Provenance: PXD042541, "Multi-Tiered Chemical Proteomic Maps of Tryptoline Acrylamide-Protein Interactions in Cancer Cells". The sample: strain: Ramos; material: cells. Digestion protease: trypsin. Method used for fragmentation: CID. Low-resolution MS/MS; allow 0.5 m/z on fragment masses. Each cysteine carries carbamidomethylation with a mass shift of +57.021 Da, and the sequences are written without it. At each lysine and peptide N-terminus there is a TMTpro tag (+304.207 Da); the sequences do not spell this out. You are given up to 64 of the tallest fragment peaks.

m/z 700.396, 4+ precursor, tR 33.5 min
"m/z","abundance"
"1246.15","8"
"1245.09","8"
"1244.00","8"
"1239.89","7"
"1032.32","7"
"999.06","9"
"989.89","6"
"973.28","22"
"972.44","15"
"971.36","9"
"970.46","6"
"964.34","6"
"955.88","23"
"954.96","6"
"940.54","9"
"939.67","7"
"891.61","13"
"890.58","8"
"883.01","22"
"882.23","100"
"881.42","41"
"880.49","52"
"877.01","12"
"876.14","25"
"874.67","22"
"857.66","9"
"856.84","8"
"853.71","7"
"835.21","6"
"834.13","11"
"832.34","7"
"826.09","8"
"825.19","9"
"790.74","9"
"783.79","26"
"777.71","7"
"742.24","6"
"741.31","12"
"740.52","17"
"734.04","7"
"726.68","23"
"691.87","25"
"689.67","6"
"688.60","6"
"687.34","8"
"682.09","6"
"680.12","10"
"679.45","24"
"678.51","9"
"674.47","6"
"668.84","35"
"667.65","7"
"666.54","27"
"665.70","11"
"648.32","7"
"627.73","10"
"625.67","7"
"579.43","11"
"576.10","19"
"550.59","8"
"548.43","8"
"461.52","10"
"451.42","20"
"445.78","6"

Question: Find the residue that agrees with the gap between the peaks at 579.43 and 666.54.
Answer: A residue mass of 87.03, that of serine (S), matches the observed gap of 87.11.

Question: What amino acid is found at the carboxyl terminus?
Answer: K (lysine).

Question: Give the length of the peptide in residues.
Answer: 18 residues in total.

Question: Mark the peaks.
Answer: y1 at 451.42 | y2 at 579.43 | y3 at 666.54 | y5 at 890.58 | y5 2+ at 445.78 | y9 2+ at 674.47 | y12 3+ at 550.59 | y15 2+ at 939.67 | b3 2+ at 461.52 | b6 2+ at 576.10 | b7 2+ at 625.67 | b8 2+ at 668.84 | b9 2+ at 726.68 | b11 2+ at 834.13 | b17 3+ at 783.79 | b10 2+ or b2-H2O at 790.74 | y12 2+ or b11-H2O 2+ at 825.19 | y3 iso1 at 667.65

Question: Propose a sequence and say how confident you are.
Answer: KALGGDVSDQSLESHSQK
P(correct): 99%
Competing matches: nothing close